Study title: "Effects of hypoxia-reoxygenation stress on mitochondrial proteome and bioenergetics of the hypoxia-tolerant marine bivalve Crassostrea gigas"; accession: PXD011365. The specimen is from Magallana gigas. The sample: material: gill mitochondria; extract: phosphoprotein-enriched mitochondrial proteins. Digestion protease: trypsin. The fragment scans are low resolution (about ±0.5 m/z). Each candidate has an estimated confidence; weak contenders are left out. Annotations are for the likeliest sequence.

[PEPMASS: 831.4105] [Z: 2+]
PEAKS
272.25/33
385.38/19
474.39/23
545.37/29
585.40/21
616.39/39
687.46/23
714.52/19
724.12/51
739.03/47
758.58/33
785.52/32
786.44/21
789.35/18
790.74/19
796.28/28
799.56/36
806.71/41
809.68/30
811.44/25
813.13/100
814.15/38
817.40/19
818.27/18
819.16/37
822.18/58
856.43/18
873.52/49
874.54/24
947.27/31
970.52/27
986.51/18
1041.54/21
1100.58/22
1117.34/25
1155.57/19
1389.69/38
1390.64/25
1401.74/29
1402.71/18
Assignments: 474.39 is y4; 545.37 is y5; 616.39 is y6; 687.46 is y7; 758.58 is y8; 873.52 is y9; 986.51 is y10; 1100.58 is y11; 1401.74 is y14; 789.35 is b7; 856.43 is y9-17; 822.18 is prec-18^2; 874.54 is y9 isotope; 1402.71 is y14 isotope
Possible sequences:
1) IM[Oxidation]ADDNLDAAAATVVR (confidence 99%)
Modified residues: oxidation on M2
Elemental formula: C68H116N20O26S
Monoisotopic mass: 1660.8090 Da
Mass error: -1.6 ppm
Backbone bonds with an ion: 9 of 15
Measured neutral mass: 1660.806 Da